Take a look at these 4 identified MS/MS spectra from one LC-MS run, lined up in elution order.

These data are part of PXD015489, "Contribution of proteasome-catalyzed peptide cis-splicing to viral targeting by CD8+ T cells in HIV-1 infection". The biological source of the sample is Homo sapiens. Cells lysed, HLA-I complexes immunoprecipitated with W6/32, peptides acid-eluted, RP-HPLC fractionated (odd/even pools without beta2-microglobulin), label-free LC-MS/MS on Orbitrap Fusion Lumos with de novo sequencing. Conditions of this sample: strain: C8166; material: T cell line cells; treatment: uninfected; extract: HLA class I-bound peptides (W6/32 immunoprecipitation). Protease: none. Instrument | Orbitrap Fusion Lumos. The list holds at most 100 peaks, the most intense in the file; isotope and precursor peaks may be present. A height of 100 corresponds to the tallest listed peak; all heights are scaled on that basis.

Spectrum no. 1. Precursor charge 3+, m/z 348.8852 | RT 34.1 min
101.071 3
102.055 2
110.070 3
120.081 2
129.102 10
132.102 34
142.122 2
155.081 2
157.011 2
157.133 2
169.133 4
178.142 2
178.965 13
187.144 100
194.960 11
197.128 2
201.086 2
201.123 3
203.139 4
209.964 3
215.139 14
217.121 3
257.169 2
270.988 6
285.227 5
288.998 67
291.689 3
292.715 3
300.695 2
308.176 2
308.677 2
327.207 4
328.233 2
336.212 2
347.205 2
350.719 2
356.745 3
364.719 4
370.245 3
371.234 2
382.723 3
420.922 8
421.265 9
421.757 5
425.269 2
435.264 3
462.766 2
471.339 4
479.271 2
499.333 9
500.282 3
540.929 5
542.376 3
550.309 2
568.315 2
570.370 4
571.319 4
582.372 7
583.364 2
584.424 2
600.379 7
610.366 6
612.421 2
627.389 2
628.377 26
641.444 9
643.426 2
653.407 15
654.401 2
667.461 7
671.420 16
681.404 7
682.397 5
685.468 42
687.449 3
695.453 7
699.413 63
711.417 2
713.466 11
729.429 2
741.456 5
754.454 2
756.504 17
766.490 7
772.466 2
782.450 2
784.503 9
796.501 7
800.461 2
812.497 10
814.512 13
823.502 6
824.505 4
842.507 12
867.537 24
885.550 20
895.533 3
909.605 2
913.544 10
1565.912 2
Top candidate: TLKRTIEAL (99%)
Formula: C46H85N13O14
Intensity explained: 40%
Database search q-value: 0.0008
Fragment annotation:
mz,ion
187.144,a2
685.468,a6
132.102,y1
885.550,a8
215.139,b2
814.512,a7
842.507,b7
713.466,b6
913.544,b8
812.497,y7-H2O
499.333,b4
695.453,b6-H2O
582.372,b5-H2O
600.379,b5
421.757,b7++
203.139,y2
471.339,a4
895.533,b8-H2O
500.282,internal RTIE
291.689,b5-H2O++
102.055,immonium E
197.128,b2-H2O
300.695,b5++

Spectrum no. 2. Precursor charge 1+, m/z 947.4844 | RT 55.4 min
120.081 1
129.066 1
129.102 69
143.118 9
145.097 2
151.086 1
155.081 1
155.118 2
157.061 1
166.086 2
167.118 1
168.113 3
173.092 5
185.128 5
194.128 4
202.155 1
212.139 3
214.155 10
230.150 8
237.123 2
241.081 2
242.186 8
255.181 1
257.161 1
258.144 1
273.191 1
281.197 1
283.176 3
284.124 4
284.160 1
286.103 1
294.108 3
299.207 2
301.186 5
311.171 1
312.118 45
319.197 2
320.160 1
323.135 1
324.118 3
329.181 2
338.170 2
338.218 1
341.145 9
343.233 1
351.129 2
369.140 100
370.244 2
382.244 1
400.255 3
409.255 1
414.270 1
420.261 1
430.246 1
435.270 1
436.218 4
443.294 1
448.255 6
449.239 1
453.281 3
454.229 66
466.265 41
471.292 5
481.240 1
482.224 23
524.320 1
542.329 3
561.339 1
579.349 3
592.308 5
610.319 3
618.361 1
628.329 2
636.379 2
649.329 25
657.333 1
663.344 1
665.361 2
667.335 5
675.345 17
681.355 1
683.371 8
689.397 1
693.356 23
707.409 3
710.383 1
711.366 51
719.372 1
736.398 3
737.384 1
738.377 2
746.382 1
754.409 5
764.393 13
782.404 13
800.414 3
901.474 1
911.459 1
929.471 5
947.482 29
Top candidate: [-17.0265]-QEAGIKTAF (99%)
Formula: C43H66N10O14
Intensity explained: 71%
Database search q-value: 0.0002
Fragment annotation:
mz,ion
369.140,b4
454.229,a5
711.366,b7
312.118,b3
466.265,y4
947.482,precursor
693.356,b7-H2O
482.224,b5
782.404,b8
764.393,b8-H2O
341.145,a4
242.186,internal IK
683.371,a7
230.150,internal KT
448.255,y4-H2O
929.471,precursor-H2O
301.186,internal KTA
173.092,internal TA
754.409,a8
592.308,b6-H2O
284.124,a3
610.319,b6
212.139,internal KT-H2O
579.349,y5
707.409,y7
283.176,internal KTA-H2O
400.255,internal GIKT
370.244,internal AGIK
351.129,b4-H2O
338.170,y3
166.086,y1
241.081,b2
299.207,internal GIK
145.097,internal TA-CO
237.123,y2
202.155,internal KT-CO
320.160,y3-H2O
129.066,internal AG
449.239,y4-NH3
414.270,internal IKTA
689.397,y7-H2O
618.361,y6-H2O
120.081,immonium F
155.081,internal TA-H2O
343.233,internal IKT
561.339,y5-H2O

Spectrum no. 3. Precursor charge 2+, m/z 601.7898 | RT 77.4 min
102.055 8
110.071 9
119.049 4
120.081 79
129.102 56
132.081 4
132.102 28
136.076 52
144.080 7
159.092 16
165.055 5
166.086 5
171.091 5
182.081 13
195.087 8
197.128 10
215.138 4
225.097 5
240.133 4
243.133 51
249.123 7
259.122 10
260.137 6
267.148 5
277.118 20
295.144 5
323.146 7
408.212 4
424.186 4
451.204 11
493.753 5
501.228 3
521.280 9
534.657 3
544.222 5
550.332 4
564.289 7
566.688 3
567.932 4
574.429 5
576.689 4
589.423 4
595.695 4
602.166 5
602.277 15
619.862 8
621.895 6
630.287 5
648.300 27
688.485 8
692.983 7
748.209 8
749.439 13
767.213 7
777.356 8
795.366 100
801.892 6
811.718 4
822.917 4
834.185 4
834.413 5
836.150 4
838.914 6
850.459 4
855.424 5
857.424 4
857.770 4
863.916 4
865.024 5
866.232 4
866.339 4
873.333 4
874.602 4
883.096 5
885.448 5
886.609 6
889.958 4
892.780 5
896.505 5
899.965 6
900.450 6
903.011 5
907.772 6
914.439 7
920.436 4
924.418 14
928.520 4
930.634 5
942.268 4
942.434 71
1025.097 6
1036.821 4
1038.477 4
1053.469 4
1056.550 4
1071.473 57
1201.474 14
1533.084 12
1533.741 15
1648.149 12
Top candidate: KEQDFFFEL (98%)
Formula: C58H79N11O17
Intensity explained: 46%
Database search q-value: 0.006
Fragment annotation:
mz,ion
795.366,b6
120.081,immonium F
942.434,b7
1071.473,b8
243.133,y2-H2O
132.102,y1
648.300,b5
277.118,internal FE
924.418,b7-H2O
777.356,b6-H2O
102.055,immonium E
249.123,internal FE-CO
914.439,a7
630.287,b5-H2O
295.144,internal FF
267.148,internal FF-CO
1053.469,b8-H2O
240.133,b2-H2O
408.212,y3
424.186,internal FFE
501.228,b4

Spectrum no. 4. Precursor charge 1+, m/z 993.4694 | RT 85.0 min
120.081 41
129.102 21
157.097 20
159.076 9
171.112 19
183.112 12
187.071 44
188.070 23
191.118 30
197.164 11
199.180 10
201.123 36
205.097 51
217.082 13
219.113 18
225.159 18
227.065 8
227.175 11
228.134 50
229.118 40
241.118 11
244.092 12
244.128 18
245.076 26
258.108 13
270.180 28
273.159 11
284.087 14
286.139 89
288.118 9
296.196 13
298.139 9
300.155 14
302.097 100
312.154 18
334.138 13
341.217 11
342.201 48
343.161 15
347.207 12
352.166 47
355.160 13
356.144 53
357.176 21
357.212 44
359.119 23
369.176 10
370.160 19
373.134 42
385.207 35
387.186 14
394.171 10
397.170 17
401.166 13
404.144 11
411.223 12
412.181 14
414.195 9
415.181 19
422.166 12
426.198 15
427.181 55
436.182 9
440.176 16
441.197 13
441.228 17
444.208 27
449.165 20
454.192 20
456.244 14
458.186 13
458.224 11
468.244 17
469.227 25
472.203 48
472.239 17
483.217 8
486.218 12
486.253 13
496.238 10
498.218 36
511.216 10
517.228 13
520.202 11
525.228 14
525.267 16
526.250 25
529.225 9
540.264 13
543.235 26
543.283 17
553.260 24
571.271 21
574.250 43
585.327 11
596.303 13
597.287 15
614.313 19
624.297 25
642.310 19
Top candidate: GEDLGVAFW (99%)
Formula: C47H64N10O14
Intensity explained: 35%
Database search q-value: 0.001
Fragment annotation:
mz,ion
302.097,b3
286.139,internal DLG
205.097,y1
228.134,internal GVA
472.203,b5
352.166,y2
187.071,b2
120.081,immonium F
385.207,internal DLGV
270.180,internal LGV
444.208,a5
624.297,b7-H2O
553.260,b6-H2O
571.271,b6
454.192,b5-H2O
642.310,b7
614.313,a7
415.181,b4
397.170,b4-H2O
387.186,a4
341.217,internal LGVA
159.076,a2